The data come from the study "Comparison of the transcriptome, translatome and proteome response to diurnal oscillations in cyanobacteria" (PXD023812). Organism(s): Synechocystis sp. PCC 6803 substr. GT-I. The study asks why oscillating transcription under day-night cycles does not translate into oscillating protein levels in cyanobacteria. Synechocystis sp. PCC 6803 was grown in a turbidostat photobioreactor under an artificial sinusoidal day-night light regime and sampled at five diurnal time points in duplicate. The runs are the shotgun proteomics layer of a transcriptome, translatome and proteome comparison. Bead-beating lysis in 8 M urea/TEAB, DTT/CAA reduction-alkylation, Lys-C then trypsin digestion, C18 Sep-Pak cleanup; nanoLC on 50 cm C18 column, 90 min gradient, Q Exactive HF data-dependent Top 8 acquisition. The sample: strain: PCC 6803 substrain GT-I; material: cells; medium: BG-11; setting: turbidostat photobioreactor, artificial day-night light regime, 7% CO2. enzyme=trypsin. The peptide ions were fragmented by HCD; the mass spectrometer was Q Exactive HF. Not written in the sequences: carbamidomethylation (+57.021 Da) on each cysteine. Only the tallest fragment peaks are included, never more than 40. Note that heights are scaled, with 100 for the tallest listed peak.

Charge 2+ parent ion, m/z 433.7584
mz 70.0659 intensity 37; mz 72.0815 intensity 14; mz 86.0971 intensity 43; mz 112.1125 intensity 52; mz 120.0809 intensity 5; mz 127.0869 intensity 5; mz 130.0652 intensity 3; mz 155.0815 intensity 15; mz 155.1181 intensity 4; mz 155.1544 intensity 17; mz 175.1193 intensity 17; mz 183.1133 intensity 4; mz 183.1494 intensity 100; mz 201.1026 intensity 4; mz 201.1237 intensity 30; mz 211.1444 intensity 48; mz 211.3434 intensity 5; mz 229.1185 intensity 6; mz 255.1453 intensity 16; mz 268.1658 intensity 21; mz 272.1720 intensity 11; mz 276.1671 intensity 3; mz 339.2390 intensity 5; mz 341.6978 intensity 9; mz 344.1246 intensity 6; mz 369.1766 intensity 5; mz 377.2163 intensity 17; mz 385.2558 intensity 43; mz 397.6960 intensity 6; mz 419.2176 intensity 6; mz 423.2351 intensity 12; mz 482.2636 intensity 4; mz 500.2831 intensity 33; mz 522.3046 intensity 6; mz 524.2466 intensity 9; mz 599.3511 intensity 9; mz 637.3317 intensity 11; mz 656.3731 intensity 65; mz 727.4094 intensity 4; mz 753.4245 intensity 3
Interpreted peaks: y1 +R 175.1193, y2 +P 272.1720, y3 +L 385.2558, y4 +D 500.2831, y5 +V 599.3511, y6 +G 656.3731, y7 +A 727.4094, b2 +(+26)-IA 211.1444, b3 +G 268.1658, b5 +VD 482.2636, y2-17 255.1453, a1 112.1125, a2 183.1494, int DL-28 201.1237, int DL 229.1185, imm. P 70.0659, imm. V 72.0815, imm. L/I 86.0971
ID: (+26)-IAGVDLPR - very likely
PTMs: an acetaldehyde adduct on the N-terminus
Theoretical neutral mass: 865.5022 Da
Precursor mass error: +0.1 ppm
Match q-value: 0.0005
Precursor neutral mass: 865.502 Da
Order not shown by the fragments: none